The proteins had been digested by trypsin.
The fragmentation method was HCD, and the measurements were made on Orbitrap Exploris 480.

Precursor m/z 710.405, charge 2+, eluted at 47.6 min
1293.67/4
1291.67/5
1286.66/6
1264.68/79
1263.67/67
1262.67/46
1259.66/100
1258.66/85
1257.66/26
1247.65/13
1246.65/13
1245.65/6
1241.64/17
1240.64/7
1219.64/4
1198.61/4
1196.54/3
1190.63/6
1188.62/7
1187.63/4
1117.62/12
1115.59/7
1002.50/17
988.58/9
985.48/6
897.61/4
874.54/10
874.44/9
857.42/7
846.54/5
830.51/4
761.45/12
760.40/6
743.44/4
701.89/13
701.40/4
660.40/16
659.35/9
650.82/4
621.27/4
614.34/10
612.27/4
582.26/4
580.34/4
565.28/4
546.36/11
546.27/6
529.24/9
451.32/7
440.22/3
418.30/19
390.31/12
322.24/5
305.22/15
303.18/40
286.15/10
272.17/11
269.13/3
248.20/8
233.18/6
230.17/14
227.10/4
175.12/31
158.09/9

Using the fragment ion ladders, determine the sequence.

The precursor is at m/z 710.405, its charge is 2+, and its neutral mass is 1418.795 Da.

Reading the y ions from the C-terminus, with water plus a proton (19.018) as the start:
y1 175.12: +156.10 = R
y2 303.18: +128.06 = Q
y4 546.27: +243.09 = maybe D + Q, or E + N, or G + W; order not shown
y5 659.35: +113.08 = L/I
y6 760.40: +101.05 = T
y7 874.44: +114.04 = N
y8 1002.50: +128.06 = Q
Mass difference, last y ion to MH+: 417.30 = L/I with the terminal +304.21

b series, read from the N-terminus, beginning at a proton (1.007):
b1 418.30: +417.29 = L/I with the terminal +304.21
b2 546.36: +128.06 = Q
b3 660.40: +114.04 = N
b4 761.45: +101.05 = T
b5 874.54: +113.09 = L/I
b6 988.58: +114.04 = N
b7 1117.62: +129.04 = E
Remainder from the last b ion to MH+ minus water: 284.17 = maybe Q + R; order not shown

The peptide comes out as (tmtpro)-LQNTLNEQR, calculated mass 1418.780 Da. The ladders do not distinguish L from I.

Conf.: 0.99
Labelled peaks:
m/z 175.12: y1 +R
m/z 303.18: y2 +Q
m/z 546.27: y4 +NE
m/z 659.35: y5 +L
m/z 760.40: y6 +T
m/z 874.44: y7 +N
m/z 1002.50: y8 +Q
m/z 418.30: b1 +(tmtpro)-L
m/z 546.36: b2 +Q
m/z 660.40: b3 +N
m/z 761.45: b4 +T
m/z 874.54: b5 +L
m/z 988.58: b6 +N
m/z 1117.62: b7 +E
m/z 158.09: y1-NH3
m/z 286.15: y2-NH3
m/z 529.24: y4-NH3
m/z 857.42: y7-NH3
m/z 985.48: y8-NH3
m/z 743.44: b4-H2O
m/z 390.31: a1
m/z 846.54: a5
m/z 701.40: p-H2O++
m/z 701.89: p-NH3++
m/z 305.22: intact tag